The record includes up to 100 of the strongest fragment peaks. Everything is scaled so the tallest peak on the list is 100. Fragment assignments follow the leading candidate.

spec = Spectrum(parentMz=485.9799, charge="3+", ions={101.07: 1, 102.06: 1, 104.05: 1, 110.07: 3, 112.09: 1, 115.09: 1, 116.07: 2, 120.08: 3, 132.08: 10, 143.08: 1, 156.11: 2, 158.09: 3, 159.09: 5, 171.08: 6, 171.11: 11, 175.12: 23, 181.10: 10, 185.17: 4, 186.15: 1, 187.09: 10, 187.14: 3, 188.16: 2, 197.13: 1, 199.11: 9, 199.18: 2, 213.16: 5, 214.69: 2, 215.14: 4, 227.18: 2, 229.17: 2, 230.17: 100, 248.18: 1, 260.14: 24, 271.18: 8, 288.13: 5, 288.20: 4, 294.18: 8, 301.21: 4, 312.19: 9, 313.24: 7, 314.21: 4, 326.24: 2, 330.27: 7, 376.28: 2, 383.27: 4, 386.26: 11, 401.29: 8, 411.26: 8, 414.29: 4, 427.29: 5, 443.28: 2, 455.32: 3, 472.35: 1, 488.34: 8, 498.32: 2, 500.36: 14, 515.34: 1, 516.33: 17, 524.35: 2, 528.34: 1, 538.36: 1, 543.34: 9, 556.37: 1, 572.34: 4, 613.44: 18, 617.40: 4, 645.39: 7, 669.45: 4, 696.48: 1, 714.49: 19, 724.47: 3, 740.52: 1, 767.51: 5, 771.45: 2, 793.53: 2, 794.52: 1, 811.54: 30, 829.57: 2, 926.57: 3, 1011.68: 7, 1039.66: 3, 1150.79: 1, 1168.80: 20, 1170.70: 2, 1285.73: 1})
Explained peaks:
175.12	y1 +R
288.20	y2 +L
401.29	y3 +I
500.36	y4 +V
613.44	y5 +L
714.49	y6 +T
811.54	y7 +P
1168.80	y8 +K[+229.1629]
288.13	b2 +TW
645.39	b3 +K[+229.1629]
158.09	y1-NH3
271.18	y2-NH3
696.48	y6-H2O
793.53	y7-H2O
794.52	y7-NH3
1150.79	y8-H2O
260.14	a2
617.40	a3
294.18	internal-PTL-H2O
312.19	internal-PTL
314.21	internal-TLV
326.24	internal-LVI
411.26	internal-PTLV
524.35	internal-PTLVI
538.36	internal-K[+229.1629]PT-H2O
556.37	internal-K[+229.1629]PT
669.45	internal-K[+229.1629]PTL
112.09	R-NH3 immonium
159.09	W immonium
230.17	whole tag
Peptide call: TWK[+229.1629]PTLVILR - firm
Modified residues: a TMT 6/10/11-plex tag on K3
Explained intensity: 60%
Bond coverage: 8 of 9
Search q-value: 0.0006
Protein: Actin-related protein 2/3 complex subunit 1B (ARPC1B, O15143)
Position in protein: 85-94
Measured neutral mass: 1454.918 Da

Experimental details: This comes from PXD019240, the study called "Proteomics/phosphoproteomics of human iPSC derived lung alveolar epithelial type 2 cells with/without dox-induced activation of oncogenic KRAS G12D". The sample under study is from Homo sapiens. Recorded for this sample: strain: iPSC line with NKX2-1 GFP and SFTPC tdTomato reporters; material: iPSC-derived alveolar epithelial type 2 cells; genotype: doxycycline-inducible KRAS G12D in AAVS1; extract: whole proteome; tmt mix: doxycycline vs vehicle. Digestion: trypsin. What were the spectra measured on? Q Exactive HF-X. Multiply charged fragments may be listed at their singly charged m/z, since the data were charge-deconvoluted.